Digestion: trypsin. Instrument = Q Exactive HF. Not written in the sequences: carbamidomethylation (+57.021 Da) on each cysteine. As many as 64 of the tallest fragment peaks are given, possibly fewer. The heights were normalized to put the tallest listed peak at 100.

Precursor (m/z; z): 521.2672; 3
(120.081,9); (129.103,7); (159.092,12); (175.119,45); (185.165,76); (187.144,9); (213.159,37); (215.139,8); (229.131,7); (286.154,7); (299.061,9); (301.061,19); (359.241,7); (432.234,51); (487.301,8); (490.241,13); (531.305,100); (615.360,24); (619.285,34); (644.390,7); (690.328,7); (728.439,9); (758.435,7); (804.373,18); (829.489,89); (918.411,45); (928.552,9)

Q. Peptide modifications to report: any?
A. No, nothing to report.

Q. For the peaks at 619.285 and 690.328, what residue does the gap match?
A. The gap amounts to 71.043; the matching residue is alanine (A) at residue mass 71.037.

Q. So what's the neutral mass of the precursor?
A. Multiplying (m/z − 1.00728) by 3 gives a neutral mass of 1560.780 Da.

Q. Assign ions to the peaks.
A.
- 175.12: y1 +R
- 432.23: y3 +WA
- 531.31: y4 +V
- 644.39: y5 +I
- 758.44: y6 +N
- 490.24: b4
- 619.29: b5 +E
- 690.33: b6 +A
- 804.37: b7 +N
- 918.41: b8 +N
- 229.13: y2-NH3
- 286.15: VW internal
- 120.08: imm(F)
- 159.09: imm(W)

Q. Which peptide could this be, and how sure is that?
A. ARFDEANNIVWAR
How sure: 99%
Other contenders: -
Likely also present: IVTLQQALR (2+, m/z 521.32): b2 213.16, y3 359.24, y4 487.30, y5 615.36, y6 728.44, y7 829.49